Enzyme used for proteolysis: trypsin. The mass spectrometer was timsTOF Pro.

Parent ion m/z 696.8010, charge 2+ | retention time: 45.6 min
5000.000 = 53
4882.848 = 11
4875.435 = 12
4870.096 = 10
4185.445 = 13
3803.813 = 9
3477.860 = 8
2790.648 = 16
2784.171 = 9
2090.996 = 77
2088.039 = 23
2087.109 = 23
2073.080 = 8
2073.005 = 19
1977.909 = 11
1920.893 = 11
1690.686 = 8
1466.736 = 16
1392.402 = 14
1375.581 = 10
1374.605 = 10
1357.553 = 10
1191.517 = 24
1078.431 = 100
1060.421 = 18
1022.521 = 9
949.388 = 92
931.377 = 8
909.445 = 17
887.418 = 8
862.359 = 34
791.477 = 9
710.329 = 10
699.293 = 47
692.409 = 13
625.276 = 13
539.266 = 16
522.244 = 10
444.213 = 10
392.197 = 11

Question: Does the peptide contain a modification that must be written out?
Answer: Yes, it has carbamidomethylation on C7.

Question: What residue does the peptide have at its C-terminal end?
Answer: That is lysine (K).

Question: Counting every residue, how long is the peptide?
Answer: The peptide has 11 residues.

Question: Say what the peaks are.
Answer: {"392.197": "y3", "444.213": "b4", "522.244": "y4-NH3", "539.266": "y4", "699.293": "y5", "862.359": "y6", "931.377": "y7-H2O", "949.388": "y7", "1060.421": "y8-H2O", "1078.431": "y8", "1191.517": "y9"}

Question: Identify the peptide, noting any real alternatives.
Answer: NSLESYC[+57.0215]FNMK, probability 0.99